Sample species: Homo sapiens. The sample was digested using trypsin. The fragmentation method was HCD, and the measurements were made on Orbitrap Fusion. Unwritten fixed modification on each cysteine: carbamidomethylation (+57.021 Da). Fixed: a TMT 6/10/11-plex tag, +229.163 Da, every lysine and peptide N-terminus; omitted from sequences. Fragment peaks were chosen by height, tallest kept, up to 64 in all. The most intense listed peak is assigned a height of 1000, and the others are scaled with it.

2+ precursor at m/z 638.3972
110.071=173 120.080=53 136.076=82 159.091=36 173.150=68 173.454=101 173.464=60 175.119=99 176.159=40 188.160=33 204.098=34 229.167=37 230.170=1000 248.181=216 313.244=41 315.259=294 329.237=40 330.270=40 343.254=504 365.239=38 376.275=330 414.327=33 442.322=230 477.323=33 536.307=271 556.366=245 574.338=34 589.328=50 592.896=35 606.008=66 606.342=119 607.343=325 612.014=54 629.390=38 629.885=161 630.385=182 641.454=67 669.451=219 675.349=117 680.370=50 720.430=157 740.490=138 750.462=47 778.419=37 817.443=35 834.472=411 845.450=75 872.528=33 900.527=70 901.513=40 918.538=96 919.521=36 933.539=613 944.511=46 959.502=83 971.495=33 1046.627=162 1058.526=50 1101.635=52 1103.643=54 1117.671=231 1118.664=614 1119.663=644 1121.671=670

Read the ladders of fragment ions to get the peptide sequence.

The precursor, m/z 638.3972 with charge state 2+, has neutral mass 1274.780 Da.

Series: y; read from: C-terminus; start: water plus a proton (19.018):
y1 376.275: +357.257 = K(+229.16)
y2 536.307: +160.032 = C(+57.02)
y3 607.343: +71.036 = A
y4 720.430: +113.087 = L/I
y5 834.472: +114.042 = N
y6 933.539: +99.067 = V
From the end of the y ladder to the whole peptide (MH+): 342.25 = L/I with the terminal +229.16

b series (read from the N-terminus; start 1.007, a proton):
b1 343.254: +342.247 = L/I with the terminal +229.16
b2 442.322: +99.068 = V
b3 556.366: +114.044 = N
b4 669.451: +113.085 = L/I
b5 740.490: +71.039 = A
Step from the last b ion to MH+ less water: 517.29 = a gap that could be C(+57.02) + K(+229.16)

This spectrum was matched to IVNLACK, which has a computed mass of 1274.779 Da. These steps cannot tell L from I.

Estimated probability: 99%
Labelled peaks: intact tag = 230.170, a1 = 315.259, b1 = 343.254, y1 = 376.275, a2 = 414.327, b2 = 442.322, y2 = 536.307, b3 = 556.366, y3 = 607.343, p-H2O^2+ = 629.390, p-NH3^2+ = 629.885, p-NH3^2+ isotope = 630.385, a4 = 641.454, b4 = 669.451, y4 = 720.430, b5 = 740.490, y5-NH3 = 817.443, y5 = 834.472, y6 = 933.539